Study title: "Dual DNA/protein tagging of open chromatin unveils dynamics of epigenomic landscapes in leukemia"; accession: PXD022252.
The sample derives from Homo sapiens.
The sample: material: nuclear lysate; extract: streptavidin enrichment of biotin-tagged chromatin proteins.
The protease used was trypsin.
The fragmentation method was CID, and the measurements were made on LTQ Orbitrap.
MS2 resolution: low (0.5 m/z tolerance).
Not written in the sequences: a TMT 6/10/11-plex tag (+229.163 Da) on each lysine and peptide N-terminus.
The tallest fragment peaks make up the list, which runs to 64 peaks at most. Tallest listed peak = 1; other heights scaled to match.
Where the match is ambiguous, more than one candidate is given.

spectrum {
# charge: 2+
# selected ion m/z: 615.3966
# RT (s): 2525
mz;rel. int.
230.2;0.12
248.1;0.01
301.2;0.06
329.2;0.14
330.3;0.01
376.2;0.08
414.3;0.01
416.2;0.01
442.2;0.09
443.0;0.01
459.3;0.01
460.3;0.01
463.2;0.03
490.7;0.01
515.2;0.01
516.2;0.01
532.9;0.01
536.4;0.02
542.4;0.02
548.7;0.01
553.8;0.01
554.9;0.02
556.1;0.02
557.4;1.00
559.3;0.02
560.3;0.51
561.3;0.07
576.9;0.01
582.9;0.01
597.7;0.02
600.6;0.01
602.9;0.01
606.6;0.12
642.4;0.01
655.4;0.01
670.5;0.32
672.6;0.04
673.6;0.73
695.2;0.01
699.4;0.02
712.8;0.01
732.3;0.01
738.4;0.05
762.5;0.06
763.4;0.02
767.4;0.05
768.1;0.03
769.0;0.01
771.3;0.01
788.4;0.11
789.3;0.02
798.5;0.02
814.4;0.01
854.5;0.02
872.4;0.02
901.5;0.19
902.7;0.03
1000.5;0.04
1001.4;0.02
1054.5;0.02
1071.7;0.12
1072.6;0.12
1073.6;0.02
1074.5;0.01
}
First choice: VLDIPSK [almost certain, 99%]
Elemental formula: C51[13C]8H102N10[15N]2O15
Calculated monoisotopic mass: 1228.7797 Da
Precursor mass error: -0.8 ppm
Source protein: Lysine-specific demethylase 5A (KDM5A, P29375)
Position in protein: 1588-1594
Species: Homo sapiens
Neutral mass: 1228.779 Da
Order not fixed by the main ion series: none
Identified fragments:
301.2 a1
329.2 b1
376.2 y1
442.2 b2
443.0 b2 13C
463.2 y2
557.4 b3
560.3 y3
561.3 y3 13C
606.6 precursor-H2O 2+
670.5 b4
673.6 y4
767.4 b5
788.4 y5
789.3 y5 13C
901.5 y6
902.7 y6 13C